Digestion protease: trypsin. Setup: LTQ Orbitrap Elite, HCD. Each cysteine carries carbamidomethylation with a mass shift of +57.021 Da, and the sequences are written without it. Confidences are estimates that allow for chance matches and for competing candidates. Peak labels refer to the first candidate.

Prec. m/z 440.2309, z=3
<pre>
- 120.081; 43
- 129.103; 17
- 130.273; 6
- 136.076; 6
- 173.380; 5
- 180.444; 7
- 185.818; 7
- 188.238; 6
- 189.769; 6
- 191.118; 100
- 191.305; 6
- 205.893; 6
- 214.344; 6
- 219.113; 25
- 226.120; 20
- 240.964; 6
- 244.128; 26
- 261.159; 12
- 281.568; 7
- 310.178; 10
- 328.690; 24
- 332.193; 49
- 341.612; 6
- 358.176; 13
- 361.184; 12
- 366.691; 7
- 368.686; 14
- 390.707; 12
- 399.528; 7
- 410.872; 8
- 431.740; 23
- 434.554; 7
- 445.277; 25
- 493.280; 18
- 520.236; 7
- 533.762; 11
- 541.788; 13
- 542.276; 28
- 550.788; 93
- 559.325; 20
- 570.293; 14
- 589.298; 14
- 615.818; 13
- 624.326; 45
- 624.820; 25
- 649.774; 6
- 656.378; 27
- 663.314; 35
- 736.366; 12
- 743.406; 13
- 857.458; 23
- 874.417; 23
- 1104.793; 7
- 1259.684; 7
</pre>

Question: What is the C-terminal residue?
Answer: K, lysine.

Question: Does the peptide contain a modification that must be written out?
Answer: Modifications to report: none.

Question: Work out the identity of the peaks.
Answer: 120.081 [immonium F]; 129.103 [y1-H2O]; 191.118 [a2]; 219.113 [b2]; 244.128 [y2-NH3]; 261.159 [y2]; 328.690 [y6²⁺]; 332.193 [y3]; 358.176 [int(DKN)]; 434.554 [prec-NH3³⁺]; 445.277 [y4]; 493.280 [y9²⁺]; 541.788 [y10-H2O²⁺]; 542.276 [y10-NH3²⁺]; 550.788 [y10²⁺]; 559.325 [y5]; 615.818 [y11-NH3²⁺]; 624.326 [y11²⁺]; 656.378 [y6]; 663.314 [b6]; 743.406 [y7]; 857.458 [y8]; 874.417 [b8]

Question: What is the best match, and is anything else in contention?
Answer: AFDKNSPNIANK
Match confidence: near certain, 99%
Competing matches: none found

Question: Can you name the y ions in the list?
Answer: y2, y3, y4, y5, y6, y7, y8, y9, y10 and y11.